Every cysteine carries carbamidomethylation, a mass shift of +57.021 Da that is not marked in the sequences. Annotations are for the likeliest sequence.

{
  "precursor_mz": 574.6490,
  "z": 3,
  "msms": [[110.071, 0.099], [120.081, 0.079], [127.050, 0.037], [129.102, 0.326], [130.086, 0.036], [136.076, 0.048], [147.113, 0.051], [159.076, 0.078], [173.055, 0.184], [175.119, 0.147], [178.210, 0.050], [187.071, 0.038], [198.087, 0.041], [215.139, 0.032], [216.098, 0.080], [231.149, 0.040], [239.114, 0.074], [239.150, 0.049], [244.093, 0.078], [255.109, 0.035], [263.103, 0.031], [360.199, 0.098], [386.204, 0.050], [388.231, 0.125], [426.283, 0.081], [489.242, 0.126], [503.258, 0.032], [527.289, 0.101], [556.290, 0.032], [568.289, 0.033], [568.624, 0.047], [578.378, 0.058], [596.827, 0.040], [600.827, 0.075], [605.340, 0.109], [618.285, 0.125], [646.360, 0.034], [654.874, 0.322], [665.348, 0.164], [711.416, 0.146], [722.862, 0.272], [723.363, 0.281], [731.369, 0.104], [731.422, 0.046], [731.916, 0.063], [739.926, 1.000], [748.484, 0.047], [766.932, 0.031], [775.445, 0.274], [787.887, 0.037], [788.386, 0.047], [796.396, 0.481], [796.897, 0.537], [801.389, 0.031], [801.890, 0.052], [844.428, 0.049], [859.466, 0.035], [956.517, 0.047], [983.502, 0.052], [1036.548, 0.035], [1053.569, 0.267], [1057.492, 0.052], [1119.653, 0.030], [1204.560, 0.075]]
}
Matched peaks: {"175.119": "y1 +R", "360.199": "y3 +GQ", "489.242": "y4 +E", "618.285": "y5 +E", "731.369": "y6 +L", "859.466": "y7 +K", "956.517": "y8 +P", "1053.569": "y9 +P", "527.289": "y9(2+)", "605.340": "y10(2+) +R", "654.874": "y11(2+) +V", "711.416": "y12(2+) +L", "739.926": "y13(2+) +G", "775.445": "y14(2+) +A", "173.055": "b2 +GN(deam)", "244.093": "b3 +A", "1036.548": "y9-NH3", "596.827": "y10-NH3(2+)", "646.360": "y11-NH3(2+)", "766.932": "y14-NH3(2+)", "216.098": "a3", "159.076": "int N(deam)A-CO", "187.071": "int N(deam)A", "426.283": "int GLVR"}
Best hit: GN(deam)AGLVRPPKLEEGQR [99%]
Chemical formula: C73H124N24O24; Monoisotopic mass: 1720.9220 Da; Mass error: +1.8 ppm; Bond coverage: 13 of 15; Precursor neutral mass: 1720.925 Da; Order taken from the database: G1-N2, G14-Q15

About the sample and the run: Material from Borreliella burgdorferi was analysed. Recorded for this sample: run type: fraction series; strain: B31-5A4; extract: total proteome, high pH reversed-phase fractionation; fraction: fraction 1.